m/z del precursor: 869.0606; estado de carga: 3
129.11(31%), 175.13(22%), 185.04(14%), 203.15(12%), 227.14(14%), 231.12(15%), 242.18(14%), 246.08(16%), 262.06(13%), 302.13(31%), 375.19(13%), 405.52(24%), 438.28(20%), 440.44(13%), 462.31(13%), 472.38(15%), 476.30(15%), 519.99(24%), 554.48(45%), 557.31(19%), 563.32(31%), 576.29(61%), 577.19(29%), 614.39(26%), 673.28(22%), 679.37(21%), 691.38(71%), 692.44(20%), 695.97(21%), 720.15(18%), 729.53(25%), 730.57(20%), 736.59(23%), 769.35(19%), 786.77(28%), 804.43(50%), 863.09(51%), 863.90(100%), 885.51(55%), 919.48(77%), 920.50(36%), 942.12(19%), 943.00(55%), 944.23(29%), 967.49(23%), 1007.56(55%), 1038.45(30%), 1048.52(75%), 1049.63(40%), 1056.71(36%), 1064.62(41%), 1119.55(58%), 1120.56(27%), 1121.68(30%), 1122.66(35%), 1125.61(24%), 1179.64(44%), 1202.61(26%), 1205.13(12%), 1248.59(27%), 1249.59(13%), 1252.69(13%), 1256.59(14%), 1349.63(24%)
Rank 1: LQQHQNMSASMTEAEDLDGGSLSR
Probability: 99%
PTMs: none; Elemental formula: C103H169N33O42S2; Bond coverage: 15 of 23; Organism: Mus musculus; Observed mass: 2604.160 Da
Peak assignments: 175.13 y1, 242.18 b2, 262.06 y2, 375.19 y3 or b6^2+, 462.31 y4, 519.99 b9^2+, 563.32 b10^2+, 576.29 y6, 577.19 y6 isotope, 673.28 y7-H2O, 679.37 b12^2+, 691.38 y7, 692.44 y7 isotope, 804.43 y8, 863.09 prec-H2O^3+, 919.48 y9, 920.50 y9 isotope, 967.49 b8, 1038.45 b9, 1048.52 y10, 1049.63 y10 isotope, 1119.55 y11, 1120.56 y11 isotope, 1125.61 b10, 1248.59 y12, 1249.59 y12 isotope, 1256.59 b11, 1349.63 y13

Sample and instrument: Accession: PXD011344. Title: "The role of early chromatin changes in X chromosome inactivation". The sample is from Mus musculus. Conditions of this sample: strain: TX1072 female embryonic stem cell line or derived clone; material: embryonic stem cell nuclear extract; extract: anti-FLAG immunoprecipitation, on-bead digest. Proteins were proteolysed with trypsin. Fragment spectra were generated by HCD and measured on Orbitrap Fusion. MS2 resolution: low (0.5 m/z tolerance).